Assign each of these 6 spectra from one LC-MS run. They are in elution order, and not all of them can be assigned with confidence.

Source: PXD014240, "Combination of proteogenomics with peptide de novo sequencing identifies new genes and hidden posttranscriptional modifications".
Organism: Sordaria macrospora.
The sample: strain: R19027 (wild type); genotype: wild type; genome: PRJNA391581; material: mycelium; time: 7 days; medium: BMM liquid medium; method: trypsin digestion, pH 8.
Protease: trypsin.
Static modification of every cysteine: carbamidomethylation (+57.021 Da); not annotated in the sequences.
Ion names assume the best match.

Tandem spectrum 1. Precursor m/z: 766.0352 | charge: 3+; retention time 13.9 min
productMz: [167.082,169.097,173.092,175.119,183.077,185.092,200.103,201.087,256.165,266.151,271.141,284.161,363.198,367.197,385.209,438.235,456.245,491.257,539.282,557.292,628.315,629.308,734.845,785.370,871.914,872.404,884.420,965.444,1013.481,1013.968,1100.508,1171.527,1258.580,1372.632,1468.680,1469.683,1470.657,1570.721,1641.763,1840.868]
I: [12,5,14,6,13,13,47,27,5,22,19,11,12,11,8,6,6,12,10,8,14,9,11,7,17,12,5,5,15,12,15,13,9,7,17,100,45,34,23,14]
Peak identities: {"167.082": "int. PS-H2O", "169.097": "int. AP", "173.092": "int. TA", "175.119": "y1", "183.077": "b2-NH3", "185.092": "int. PS", "200.103": "b2", "266.151": "int. PSV-H2O", "271.141": "b3", "284.161": "int. PSV", "363.198": "y3", "385.209": "int. PSVT", "456.245": "int. PSVTA", "491.257": "y4", "557.292": "int. PSVTAT", "628.315": "y5", "871.914": "y16 2+", "1013.481": "y8", "1100.508": "y9", "1258.580": "y11", "1372.632": "y12", "1469.683": "y13", "1570.721": "y14", "1641.763": "y15"}
Suggested sequence: AQAPSVTATPNSASQ(deam)QQHQTSR
Estimated confidence: 75%
Could also be: AQAPSVTATPNSASQQ(deam)QHQTSR 10%; AQAPSVTATPNSASQQQ(deam)HQTSR 10%
The site of the modification is ambiguous.

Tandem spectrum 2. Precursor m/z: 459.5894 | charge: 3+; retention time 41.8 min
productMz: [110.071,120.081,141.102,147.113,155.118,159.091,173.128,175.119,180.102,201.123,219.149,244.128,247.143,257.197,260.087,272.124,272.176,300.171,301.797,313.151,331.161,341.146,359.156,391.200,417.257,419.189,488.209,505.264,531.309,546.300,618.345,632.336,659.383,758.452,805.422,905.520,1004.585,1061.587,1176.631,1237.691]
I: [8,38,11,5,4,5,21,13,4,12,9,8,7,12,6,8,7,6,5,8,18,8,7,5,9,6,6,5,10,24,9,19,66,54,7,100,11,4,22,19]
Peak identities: {"120.081": "F immonium", "173.128": "a2", "175.119": "y1", "201.123": "b2", "219.149": "int. VF-CO", "247.143": "int. VF", "260.087": "int. SN(deam)G", "272.124": "int. N(deam)GV", "359.156": "int. SN(deam)GV", "417.257": "y3", "419.189": "int. N(deam)GVF", "531.309": "y9 2+", "546.300": "y4", "632.336": "y11 2+", "659.383": "y5", "758.452": "y6", "905.520": "y7", "1004.585": "y8", "1176.631": "y10"}
Suggested sequence: LSN(deam)GVFVLENKR
Estimated confidence: 99%
Could also be: none
PTMs: deamidation on N3
Order taken from the database: N10-K11

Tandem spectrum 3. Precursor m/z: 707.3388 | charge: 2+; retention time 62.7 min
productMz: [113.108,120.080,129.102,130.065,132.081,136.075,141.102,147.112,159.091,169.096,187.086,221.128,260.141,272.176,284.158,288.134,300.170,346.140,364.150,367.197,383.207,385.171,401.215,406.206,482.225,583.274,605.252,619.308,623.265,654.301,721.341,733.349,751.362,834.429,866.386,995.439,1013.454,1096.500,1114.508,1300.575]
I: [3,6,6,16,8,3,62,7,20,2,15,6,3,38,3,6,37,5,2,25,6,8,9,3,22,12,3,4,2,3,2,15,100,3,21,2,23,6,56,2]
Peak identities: {"120.080": "F immonium", "129.102": "y1-H2O", "136.075": "Y immonium", "141.102": "int. PA-CO", "147.112": "y1", "159.091": "W immonium", "169.096": "int. PA", "260.141": "int. WT-CO", "272.176": "a2", "288.134": "int. WT", "300.170": "b2", "346.140": "int. TFD-H2O", "364.150": "int. TFD", "367.197": "y3", "383.207": "b3-H2O", "385.171": "int. DPAT", "401.215": "b3", "482.225": "y4", "583.274": "y5", "605.252": "int. PATN(deam)GY", "654.301": "y6", "733.349": "y7-H2O", "751.362": "y7", "866.386": "y8", "995.439": "y9-H2O", "1013.454": "y9", "1096.500": "y10-H2O", "1114.508": "y10", "1300.575": "y11"}
Suggested sequence: IWTFDPATN(deam)GYK
Estimated confidence: 99%
Could also be: none
PTMs: deamidation on N9
Order taken from the database: G10-Y11

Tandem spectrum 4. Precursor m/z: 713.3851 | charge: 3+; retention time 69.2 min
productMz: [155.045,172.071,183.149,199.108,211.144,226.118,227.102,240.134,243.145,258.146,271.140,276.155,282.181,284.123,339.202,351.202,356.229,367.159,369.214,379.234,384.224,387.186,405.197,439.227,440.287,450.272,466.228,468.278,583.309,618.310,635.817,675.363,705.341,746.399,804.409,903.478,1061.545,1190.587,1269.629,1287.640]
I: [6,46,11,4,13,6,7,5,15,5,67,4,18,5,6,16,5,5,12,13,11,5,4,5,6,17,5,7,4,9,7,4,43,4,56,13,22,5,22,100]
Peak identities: {"155.045": "b2-NH3", "172.071": "b2", "183.149": "int. LP-CO", "199.108": "int. PE-CO", "211.144": "int. LP", "227.102": "int. PE", "243.145": "a3", "258.146": "y2-H2O", "271.140": "b3", "276.155": "y2", "282.181": "int. PLA", "284.123": "int. PEG", "356.229": "a4", "369.214": "int. PLAS", "384.224": "b4", "387.186": "y3-H2O", "405.197": "y3", "468.278": "int. PLASV", "583.309": "int. PEGTVV", "618.310": "y5", "635.817": "y12-NH3 2+", "705.341": "y6", "804.409": "y7", "903.478": "y8", "1061.545": "y10", "1190.587": "y11", "1269.629": "y12-H2O", "1287.640": "y12"}
Suggested sequence: GNVLPLASVPEGTVVSNVEEK
Estimated confidence: 99%
Could also be: none
PTMs: none
Order taken from the database: G1-N2, P5-V9, G12-T13, N17-V18, E20-K21

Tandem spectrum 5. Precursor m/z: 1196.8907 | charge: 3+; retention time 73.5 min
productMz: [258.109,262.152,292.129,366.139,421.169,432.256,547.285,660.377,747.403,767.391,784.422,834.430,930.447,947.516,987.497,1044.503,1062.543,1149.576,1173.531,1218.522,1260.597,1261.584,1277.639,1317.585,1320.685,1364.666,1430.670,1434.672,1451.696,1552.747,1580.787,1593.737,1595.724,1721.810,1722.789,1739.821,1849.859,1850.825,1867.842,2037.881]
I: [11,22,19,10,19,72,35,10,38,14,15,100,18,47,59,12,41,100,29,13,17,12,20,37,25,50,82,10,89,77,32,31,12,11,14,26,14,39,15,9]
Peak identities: {"258.109": "int. QE", "262.152": "y2", "292.129": "int. YQ", "421.169": "int. YQE", "432.256": "y4", "547.285": "y5", "747.403": "y7", "767.391": "b6", "834.430": "y8", "930.447": "b7", "947.516": "y9", "1062.543": "y10", "1149.576": "y11", "1173.531": "b9", "1260.597": "y12-NH3", "1277.639": "y12", "1317.585": "b11", "1364.666": "y13", "1430.670": "b12", "1434.672": "y14-NH3", "1451.696": "y14", "1552.747": "y15", "1593.737": "b13", "1721.810": "b14", "1849.859": "y17-H2O", "1850.825": "b15"}
Suggested sequence: VIAW(diox)QHYNESGIYQEWTSSQSDISSIDGLSR
Estimated confidence: 80%
Could also be: none

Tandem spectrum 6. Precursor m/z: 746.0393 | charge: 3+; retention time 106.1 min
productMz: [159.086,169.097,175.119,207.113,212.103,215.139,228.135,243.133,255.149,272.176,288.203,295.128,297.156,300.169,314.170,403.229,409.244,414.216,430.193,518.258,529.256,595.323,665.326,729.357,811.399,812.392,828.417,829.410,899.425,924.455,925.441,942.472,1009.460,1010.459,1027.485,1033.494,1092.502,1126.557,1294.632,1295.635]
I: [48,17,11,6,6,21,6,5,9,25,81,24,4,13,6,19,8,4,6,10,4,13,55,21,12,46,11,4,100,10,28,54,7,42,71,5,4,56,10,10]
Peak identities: {"169.097": "int. PA", "175.119": "y1", "212.103": "int. NP", "228.135": "int. LN", "272.176": "a2", "288.203": "y2", "300.169": "b2", "403.229": "y3", "414.216": "b3", "430.193": "int. NSLD", "518.258": "y4", "665.326": "y5", "729.357": "b6", "811.399": "b7-NH3", "812.392": "y6", "828.417": "b7", "899.425": "y7", "924.455": "b8-H2O", "925.441": "b8-NH3", "942.472": "b8", "1010.459": "y8-NH3", "1027.485": "y8", "1126.557": "y9", "1294.632": "y11", "1295.635": "y11 isotope"}
Suggested sequence: WLNSLDVNPAVQSFFDDLR
Estimated confidence: 99%
Could also be: none
PTMs: none
Order taken from the database: W1-L2, S4-D6, P9-A10